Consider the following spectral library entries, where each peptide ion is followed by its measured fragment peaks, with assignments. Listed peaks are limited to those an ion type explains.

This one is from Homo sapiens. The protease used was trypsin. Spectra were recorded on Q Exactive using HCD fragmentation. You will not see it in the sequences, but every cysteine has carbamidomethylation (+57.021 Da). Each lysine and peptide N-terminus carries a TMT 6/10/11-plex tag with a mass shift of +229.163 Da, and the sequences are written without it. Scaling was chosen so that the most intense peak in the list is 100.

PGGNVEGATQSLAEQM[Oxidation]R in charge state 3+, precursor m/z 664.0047
158.092:3 y1-NH3
175.119:6 y1
187.071:3 int. EG
201.086:2 int. AE
201.123:3 int. SL
212.103:14 int. TQ-H2O
230.113:14 int. TQ
230.170:25 whole tag
286.139:2 int. VEG
384.244:8 b2
386.214:11 y3-CH4SO
441.265:15 b3
515.257:13 y4-CH4SO
527.313:12 a4
555.308:100 b4
586.293:36 y5-CH4SO
626.381:25 a5
654.376:59 b5
699.377:20 y6-CH4SO
755.423:6 a6
783.419:35 b6
786.410:41 y7-CH4SO
840.440:43 b7
883.482:11 a8
911.476:29 b8
914.471:13 y8-CH4SO
994.514:6 b9-H2O
1012.519:8 b9
1015.512:9 y9-CH4SO
Certainty: fairly confident

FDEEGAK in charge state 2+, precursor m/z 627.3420
120.081:2 immonium F
230.170:100 whole tag
349.243:9 a1
376.275:49 y1
377.239:11 b1
430.286:29 y2-NH3
447.313:7 y2
492.265:43 b2
504.334:28 y3
593.313:8 a3
621.307:14 b3
633.376:14 y4
722.355:8 a4
744.407:7 y5-H2O
750.349:16 b4
762.419:25 y5
807.373:13 b5
850.418:2 a6
877.448:12 y6
878.410:8 b6
Certainty: confident

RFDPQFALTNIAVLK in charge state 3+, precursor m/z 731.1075
120.081:16 immonium F
185.129:4 int. AL
200.140:8 int. NI-CO
213.088:4 int. DP
215.140:7 int. LT
216.099:12 int. TN
226.119:12 int. PQ
228.135:6 int. NI
230.171:38 whole tag
299.172:4 int. NIA
324.688:91 b3 2+
329.183:6 int. LTN
373.188:10 int. PQF
376.277:69 y1
386.274:6 b1
437.244:29 b5 2+
444.225:10 int. PQFA
489.361:76 y2
510.778:37 b6 2+
546.297:61 b7 2+
588.430:48 y3
602.839:24 b8 2+
631.342:24 b3-NH3
644.358:26 b9-H2O 2+
648.369:100 b3
653.363:15 b9 2+
659.467:78 y4
701.379:11 b10-H2O 2+
710.385:33 b10 2+
766.926:6 b11 2+
772.551:14 y5
856.453:9 b5-NH3
873.481:12 b5
886.596:10 y6
987.644:9 y7
992.553:7 a6
1020.543:8 b6
1063.591:10 a7
1091.585:17 b7
1176.672:6 a8
1204.670:5 b8
1391.763:4 a10
1419.758:11 b10
Certainty: confident